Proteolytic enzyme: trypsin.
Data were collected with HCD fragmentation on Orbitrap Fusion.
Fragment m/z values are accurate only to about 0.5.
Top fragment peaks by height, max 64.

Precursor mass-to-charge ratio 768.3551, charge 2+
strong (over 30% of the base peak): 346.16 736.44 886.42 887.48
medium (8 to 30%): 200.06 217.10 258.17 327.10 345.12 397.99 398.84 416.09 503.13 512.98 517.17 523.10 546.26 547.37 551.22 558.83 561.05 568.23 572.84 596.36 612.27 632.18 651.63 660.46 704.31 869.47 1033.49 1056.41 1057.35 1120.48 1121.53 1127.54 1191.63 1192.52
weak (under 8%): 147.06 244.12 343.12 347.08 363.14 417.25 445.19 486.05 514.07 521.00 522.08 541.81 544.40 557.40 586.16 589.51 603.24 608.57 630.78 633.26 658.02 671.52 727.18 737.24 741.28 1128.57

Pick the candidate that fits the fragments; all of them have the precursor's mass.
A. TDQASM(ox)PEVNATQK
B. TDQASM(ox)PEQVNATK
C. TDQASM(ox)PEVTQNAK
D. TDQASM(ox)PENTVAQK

D, which is TDQASM(ox)PENTVAQK.

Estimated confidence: 0.99
What each peak is:
ion	m/z
y1	147.06
y3	346.16
y4	445.19
y5	546.26
y8	886.42
y9	1033.49
y9^2+	517.17
y10	1120.48
y11	1191.63
y11^2+	596.36
b2	217.10
b3	345.12
b4	416.09
b5	503.13
y2-17	258.17
y8-17	869.47
b3-18	327.10
b5-17	486.05
b6-18	632.18
y6 or y12^2+	660.46
y8 M+1	887.48
y10 M+1	1121.53
y11 M+1	1192.52